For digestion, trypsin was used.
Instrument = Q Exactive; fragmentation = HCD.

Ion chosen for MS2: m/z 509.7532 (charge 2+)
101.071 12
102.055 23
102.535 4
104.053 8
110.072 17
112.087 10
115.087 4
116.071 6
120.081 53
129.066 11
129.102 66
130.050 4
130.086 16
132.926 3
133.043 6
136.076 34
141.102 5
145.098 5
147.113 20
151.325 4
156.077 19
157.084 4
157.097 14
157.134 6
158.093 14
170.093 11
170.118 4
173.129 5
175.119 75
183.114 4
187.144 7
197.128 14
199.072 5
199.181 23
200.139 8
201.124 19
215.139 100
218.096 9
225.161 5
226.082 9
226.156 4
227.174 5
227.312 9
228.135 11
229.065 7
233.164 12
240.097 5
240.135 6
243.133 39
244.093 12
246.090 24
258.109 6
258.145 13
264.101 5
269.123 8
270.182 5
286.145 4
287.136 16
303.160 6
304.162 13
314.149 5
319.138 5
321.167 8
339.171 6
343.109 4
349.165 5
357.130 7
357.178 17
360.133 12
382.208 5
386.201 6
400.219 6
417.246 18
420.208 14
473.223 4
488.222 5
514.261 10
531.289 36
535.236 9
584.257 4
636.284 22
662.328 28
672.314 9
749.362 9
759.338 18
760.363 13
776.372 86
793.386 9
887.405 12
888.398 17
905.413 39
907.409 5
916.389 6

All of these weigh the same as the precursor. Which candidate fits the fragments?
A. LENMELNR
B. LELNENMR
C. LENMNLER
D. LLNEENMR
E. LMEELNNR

Answer: C (LENMNLER).

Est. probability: 0.99
Labelled peaks: a2 = 215.139, y6 = 776.372, y1 = 175.119, b2 = 243.133, y7 = 905.413, y4 = 531.289, y5 = 662.328, int NM = 246.090, Imm-E = 102.055, y3 = 417.246, b3 = 357.178, y2-NH3 = 287.136, y1-NH3 = 158.093, y2 = 304.162, y7-H2O = 887.405, int NMN = 360.133, int EN = 244.093, int NL = 228.135, Imm-R-NH3 = 112.087, y4-NH3 = 514.261, int NM-CO = 218.096, int EN-H2O = 226.082, int NL-CO = 200.139, Imm-M = 104.053, y3-NH3 = 400.219, b4 = 488.222